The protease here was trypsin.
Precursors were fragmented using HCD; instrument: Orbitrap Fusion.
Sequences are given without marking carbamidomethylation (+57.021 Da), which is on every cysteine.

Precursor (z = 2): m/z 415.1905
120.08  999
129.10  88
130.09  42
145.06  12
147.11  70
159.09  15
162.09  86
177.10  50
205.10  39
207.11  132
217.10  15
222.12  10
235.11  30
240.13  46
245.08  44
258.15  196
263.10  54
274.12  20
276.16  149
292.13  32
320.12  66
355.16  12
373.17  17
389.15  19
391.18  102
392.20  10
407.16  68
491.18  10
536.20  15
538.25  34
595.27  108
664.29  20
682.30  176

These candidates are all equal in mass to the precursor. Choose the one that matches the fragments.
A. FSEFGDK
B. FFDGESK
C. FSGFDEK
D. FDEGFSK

Candidate C, FSGFDEK.

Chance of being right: 0.99
Fragment annotation:
120.08  immonium F
129.10  y1-H2O
130.09  y1-NH3
145.06  internal SG
147.11  y1
177.10  internal GF-CO
205.10  internal GF
207.11  a2
235.11  b2
245.08  internal DE
258.15  y2-H2O
263.10  internal FD
274.12  b3-H2O
276.16  y2
292.13  b3
320.12  internal GFD
373.17  y3-H2O
391.18  y3
407.16  internal SGFD
538.25  y4
595.27  y5
664.29  y6-H2O
682.30  y6